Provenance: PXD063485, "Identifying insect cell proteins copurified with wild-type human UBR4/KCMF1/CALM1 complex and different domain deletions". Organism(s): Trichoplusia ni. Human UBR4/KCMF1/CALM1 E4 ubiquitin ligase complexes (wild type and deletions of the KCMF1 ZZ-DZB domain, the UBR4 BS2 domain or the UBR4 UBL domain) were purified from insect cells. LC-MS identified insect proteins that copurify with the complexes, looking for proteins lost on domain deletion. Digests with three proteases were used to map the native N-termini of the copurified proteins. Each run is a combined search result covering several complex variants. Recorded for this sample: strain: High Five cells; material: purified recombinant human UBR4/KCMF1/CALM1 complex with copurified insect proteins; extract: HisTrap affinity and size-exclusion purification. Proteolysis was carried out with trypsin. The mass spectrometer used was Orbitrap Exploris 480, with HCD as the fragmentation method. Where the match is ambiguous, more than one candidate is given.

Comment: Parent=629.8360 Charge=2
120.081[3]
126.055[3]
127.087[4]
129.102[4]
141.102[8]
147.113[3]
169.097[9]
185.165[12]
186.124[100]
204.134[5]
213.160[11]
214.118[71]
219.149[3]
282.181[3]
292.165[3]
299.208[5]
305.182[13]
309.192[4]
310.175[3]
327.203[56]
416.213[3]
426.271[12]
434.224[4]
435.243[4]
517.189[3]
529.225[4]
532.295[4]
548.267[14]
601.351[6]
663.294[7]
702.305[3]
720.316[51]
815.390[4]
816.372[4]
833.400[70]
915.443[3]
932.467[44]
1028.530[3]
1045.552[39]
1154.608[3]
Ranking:
1. NVLVLGDNETGK | 0.99
Mods: none | Calculated mass: 1257.6565 Da | Backbone bonds with an ion: 10 of 11 | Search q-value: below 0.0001 | Measured neutral mass: 1257.657 Da
Labelled peaks:
120.081[3] = n/a
126.055[3] = n/a
127.087[4] = n/a
129.102[4] = y1-H2O
141.102[8] = n/a
147.113[3] = y1
169.097[9] = n/a
185.165[12] = internal VL-CO
186.124[100] = a2
204.134[5] = y2
213.160[11] = internal VL
214.118[71] = b2
219.149[3] = n/a
282.181[3] = n/a
292.165[3] = n/a
299.208[5] = a3
305.182[13] = y3
309.192[4] = b3-H2O
310.175[3] = b3-NH3
327.203[56] = b3
416.213[3] = y4-H2O
426.271[12] = b4
434.224[4] = y4
435.243[4] = n/a
517.189[3] = n/a
529.225[4] = n/a
532.295[4] = n/a
548.267[14] = y5
601.351[6] = n/a
663.294[7] = y6
702.305[3] = y7-H2O
720.316[51] = y7
815.390[4] = y8-H2O
816.372[4] = y8-NH3
833.400[70] = y8
915.443[3] = y9-NH3
932.467[44] = y9
1028.530[3] = y10-NH3
1045.552[39] = y10
1154.608[3] = n/a